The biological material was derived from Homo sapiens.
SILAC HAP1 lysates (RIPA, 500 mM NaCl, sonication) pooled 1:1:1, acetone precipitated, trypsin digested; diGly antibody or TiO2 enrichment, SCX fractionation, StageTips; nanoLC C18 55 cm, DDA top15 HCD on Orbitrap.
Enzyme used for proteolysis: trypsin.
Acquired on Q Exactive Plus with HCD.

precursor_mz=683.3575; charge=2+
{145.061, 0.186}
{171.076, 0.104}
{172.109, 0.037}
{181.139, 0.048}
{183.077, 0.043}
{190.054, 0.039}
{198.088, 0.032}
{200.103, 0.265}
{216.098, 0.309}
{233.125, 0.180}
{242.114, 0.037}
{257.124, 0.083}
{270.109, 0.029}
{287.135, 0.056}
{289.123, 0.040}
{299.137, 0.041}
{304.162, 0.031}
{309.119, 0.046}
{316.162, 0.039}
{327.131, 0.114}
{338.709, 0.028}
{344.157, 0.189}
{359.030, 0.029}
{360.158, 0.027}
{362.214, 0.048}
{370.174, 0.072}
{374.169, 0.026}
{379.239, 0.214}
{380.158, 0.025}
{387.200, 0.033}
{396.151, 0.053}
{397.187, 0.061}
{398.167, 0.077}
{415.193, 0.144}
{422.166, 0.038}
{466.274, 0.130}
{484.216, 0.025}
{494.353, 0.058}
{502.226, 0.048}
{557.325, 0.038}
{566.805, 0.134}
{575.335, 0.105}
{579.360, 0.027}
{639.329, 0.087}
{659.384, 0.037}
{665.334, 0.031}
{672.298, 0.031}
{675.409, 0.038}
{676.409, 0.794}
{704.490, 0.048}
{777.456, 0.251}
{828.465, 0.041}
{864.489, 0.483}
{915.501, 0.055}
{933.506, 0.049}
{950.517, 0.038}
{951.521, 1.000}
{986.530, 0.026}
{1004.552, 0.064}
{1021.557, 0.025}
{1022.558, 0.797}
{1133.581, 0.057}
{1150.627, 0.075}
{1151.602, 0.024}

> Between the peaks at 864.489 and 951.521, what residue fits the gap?
The distance between the peaks is 87.032, which fits the residue mass of serine (S), 87.032.

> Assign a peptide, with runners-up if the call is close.
SGAQASSTPLSPTR(+6)
Probability correct: 99%
Runners-up: none

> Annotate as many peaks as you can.
ion	m/z
y1 +R(+6)	181.139
y3 +PT	379.239
y4 +S	466.274
y5 +L	579.360
y6 +P	676.409
y7 +T	777.456
y8 +S	864.489
y9 +S	951.521
y10 +A	1022.558
y11 +Q	1150.627
b2 +SG	145.061
b3 +A	216.098
b4 +Q	344.157
b5 +A	415.193
b6 +S	502.226
y3-NH3	362.214
y6-NH3	659.384
y9-H2O	933.506
y10-H2O	1004.552
y11-NH3	1133.581
y11-H2O++	566.805
b3-H2O	198.088
b4-NH3	327.131
b5-H2O	397.187
b5-NH3	398.167
b6-H2O	484.216
b8-H2O	672.298
a4	316.162
a5	387.200
int(AQ-CO)	172.109
int(AQ)	200.103
int(GAQ)	257.124
int(QAS)	287.135
int(QASS)	374.169

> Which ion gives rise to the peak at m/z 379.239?
The identity of the m/z 379.239 peak is y3: the last 3 residues (PTR), charge 1+.

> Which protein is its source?
Prelamin-A/C (LMNA, P02545), residues 12 to 25.

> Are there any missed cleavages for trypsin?
Count: 0.